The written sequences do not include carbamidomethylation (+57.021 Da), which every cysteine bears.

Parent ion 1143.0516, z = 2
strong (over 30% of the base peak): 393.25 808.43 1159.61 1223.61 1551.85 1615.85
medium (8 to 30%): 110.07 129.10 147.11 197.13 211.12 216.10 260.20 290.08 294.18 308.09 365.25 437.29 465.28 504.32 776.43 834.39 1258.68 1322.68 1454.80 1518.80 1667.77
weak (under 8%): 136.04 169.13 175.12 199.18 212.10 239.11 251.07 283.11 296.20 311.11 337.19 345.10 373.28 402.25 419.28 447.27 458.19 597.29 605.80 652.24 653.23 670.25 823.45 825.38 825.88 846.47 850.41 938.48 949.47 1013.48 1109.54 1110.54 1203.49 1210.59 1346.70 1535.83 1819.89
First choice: GSM(diox)FNTPPVVPIYTAM(ox)ENLR
Match confidence: tentative, 40%
Observed mass: 2284.089 Da
What each peak is:
175.12  y1
402.25  y3
850.41  y7
1013.48  y8
1223.61  y10
1322.68  y11
1518.80  y13
1615.85  y14
808.43  y14^2
308.09  b3
670.25  b6
949.47  y8-CH4SO
1109.54  y9-NH3
1159.61  y10-CH4SO
1258.68  y11-CH4SO
1454.80  y13-CH4SO
1551.85  y14-CH4SO
776.43  y14-CH4SO^2
290.08  b3-H2O
652.24  b6-H2O
653.23  b6-NH3
294.18  int(PPV)
296.20  int(PVV)
393.25  int(PPVV)
1110.54  y9-NH3 iso1

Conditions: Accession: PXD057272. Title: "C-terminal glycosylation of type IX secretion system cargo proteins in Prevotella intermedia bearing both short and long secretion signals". Sample organism: Prevotella intermedia ATCC 25611 = DSM 20706. Recorded for this sample: strain: ATCC 25611; medium: brain-heart infusion and tryptic soy broth with hemin, vitamin K and cysteine; time: 24 h growth. Digestion enzyme: trypsin. Acquired on Orbitrap Fusion Lumos.